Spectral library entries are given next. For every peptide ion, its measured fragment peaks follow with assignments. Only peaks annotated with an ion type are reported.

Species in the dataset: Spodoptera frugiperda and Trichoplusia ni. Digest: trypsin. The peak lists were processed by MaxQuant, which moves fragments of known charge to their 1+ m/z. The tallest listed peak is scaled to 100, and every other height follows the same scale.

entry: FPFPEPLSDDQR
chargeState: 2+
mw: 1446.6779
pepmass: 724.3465
mz: [120.08,175.12,183.15,199.11,211.14,217.13,227.10,245.13,286.15,303.18,392.20,413.20,418.20,489.25,528.23,533.23,590.30,618.29,620.26,733.35,813.37,830.40,941.43,959.44,1038.49,1056.50,1145.52,1203.57,1300.62]
ab: [17,2,1,6,1,28,10,29,1,31,6,1,6,1,3,1,1,3,6,3,2,66,3,9,3,100,3,34,2]
annotation: ["immonium F","y1","internal PL-CO","internal PE-CO","internal PL","a2","internal PE","b2","y2-NH3","y2","b3","internal PLSD","y3","b4","internal PLSDD","y4","a5","b5","y5","y6","y7-NH3","y7","y8-H2O","y8","y9-H2O","y9","b10","y10","y11"]
Reliability: firm

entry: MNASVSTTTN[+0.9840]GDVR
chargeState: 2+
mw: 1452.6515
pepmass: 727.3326
mz: [246.09,274.19,317.13,386.15,446.23,763.35,951.44,1050.51,1208.59]
ab: [28,40,12,9,23,7,100,20,10]
annotation: ["b2","y2","b3","b4-H2O","y4","y7","y9","y10","y12"]
Reliability: firm

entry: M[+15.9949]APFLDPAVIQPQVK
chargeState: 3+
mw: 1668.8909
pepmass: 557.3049
mz: [120.08,129.10,130.09,147.11,191.08,397.21,463.20,471.29,473.24,582.33,691.31,712.44,811.50,859.40,882.54,958.48]
ab: [10,11,9,34,21,48,10,100,63,11,64,58,56,34,12,9]
annotation: ["immonium F","y1-H2O","y1-NH3","y1","a2","internal LDPA","b4","y4","internal PFLD","y5-NH3","b6","y6","y7","b8","y8","b9"]
Reliability: good
Competing matches: MAP[+15.9949]FLDPAVIQPQVK (speculative)